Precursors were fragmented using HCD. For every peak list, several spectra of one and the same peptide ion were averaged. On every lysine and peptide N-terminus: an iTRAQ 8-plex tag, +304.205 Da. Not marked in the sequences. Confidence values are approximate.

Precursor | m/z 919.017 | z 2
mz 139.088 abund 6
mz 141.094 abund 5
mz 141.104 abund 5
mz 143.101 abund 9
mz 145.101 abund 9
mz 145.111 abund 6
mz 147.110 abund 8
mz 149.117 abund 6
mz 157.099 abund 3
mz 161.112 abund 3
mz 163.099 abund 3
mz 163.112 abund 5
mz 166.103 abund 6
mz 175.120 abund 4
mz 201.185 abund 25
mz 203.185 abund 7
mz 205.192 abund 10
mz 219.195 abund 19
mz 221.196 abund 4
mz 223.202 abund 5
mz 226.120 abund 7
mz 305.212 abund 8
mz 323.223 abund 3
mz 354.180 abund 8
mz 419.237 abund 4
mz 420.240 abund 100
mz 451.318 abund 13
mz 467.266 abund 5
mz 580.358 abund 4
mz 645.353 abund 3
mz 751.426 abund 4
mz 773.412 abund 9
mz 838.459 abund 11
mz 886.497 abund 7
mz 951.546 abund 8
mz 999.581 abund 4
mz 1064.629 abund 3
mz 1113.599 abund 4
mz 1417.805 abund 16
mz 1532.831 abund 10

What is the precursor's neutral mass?
Evaluating 2 × (m/z − 1.00728) gives 1836.019 Da.

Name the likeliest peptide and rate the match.
* DPQQIISGNEK	99%

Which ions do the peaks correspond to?
m/z 451.318: y_1
m/z 580.358: y_2
m/z 751.426: y_4
m/z 838.459: y_5
m/z 951.546: y_6
m/z 1064.629: y_7
m/z 1417.805: y_10
m/z 420.240: b_1
m/z 645.353: b_3
m/z 773.412: b_4
m/z 886.497: b_5
m/z 999.581: b_6
m/z 467.266: y_6-H2O^2
m/z 226.120: internal PQ
m/z 354.180: internal PQQ
m/z 305.212: intact tag

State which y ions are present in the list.
y1, y2, y4, y5, y6, y7 and y10.